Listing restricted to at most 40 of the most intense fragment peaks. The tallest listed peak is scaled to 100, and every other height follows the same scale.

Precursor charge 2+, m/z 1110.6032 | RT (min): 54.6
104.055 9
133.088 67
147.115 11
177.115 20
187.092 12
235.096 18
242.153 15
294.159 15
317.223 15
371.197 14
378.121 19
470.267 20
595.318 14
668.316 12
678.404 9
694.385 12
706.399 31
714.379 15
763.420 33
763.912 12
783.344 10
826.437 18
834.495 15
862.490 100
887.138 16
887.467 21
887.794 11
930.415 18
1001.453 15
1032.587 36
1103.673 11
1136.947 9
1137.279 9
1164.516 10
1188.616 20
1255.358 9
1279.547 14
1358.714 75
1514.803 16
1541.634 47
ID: VGVDVVHGVPGGDPAAVVYDAVK - 99%
PTMs: none
Chemical formula: C100H158N26O31
Mass error: +15.0 ppm
Share of listed intensity explained: 58%
Backbone bonds with an ion: 12 of 22
Protein match: Signal recognition particle receptor FtsY (ftsY, A0A4R9CH62)
Residues: 177-199
Order not fixed by the main ion series: V1-D4, P10-D13, P14-A16, Y19-D20, A21-V22
Fragment assignments:
104.055 9 ?
133.088 67 ?
147.115 11 y1
177.115 20 ?
187.092 12 ?
235.096 18 ?
242.153 15 internal AAV
294.159 15 internal VHG
317.223 15 y3
371.197 14 b4
378.121 19 ?
470.267 20 b5
595.318 14 y5
668.316 12 ?
678.404 9 a7
694.385 12 y6
706.399 31 b7
714.379 15 b16++
763.420 33 b8
763.912 12 b17++
783.344 10 ?
826.437 18 y17++
834.495 15 a9
862.490 100 b9
887.138 16 ?
887.467 21 ?
887.794 11 ?
930.415 18 ?
1001.453 15 ?
1032.587 36 y10
1103.673 11 ?
1136.947 9 ?
1137.279 9 ?
1164.516 10 ?
1188.616 20 b13
1255.358 9 ?
1279.547 14 ?
1358.714 75 y14
1514.803 16 y16
1541.634 47 ?

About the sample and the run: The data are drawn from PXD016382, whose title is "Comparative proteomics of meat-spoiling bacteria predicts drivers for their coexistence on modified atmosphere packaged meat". Experimental condition: material: bacterial cells; medium: meat simulation medium; time: exponential growth phase. Digested with trypsin. Fragmentation: HCD; instrument: Q Exactive HF-X.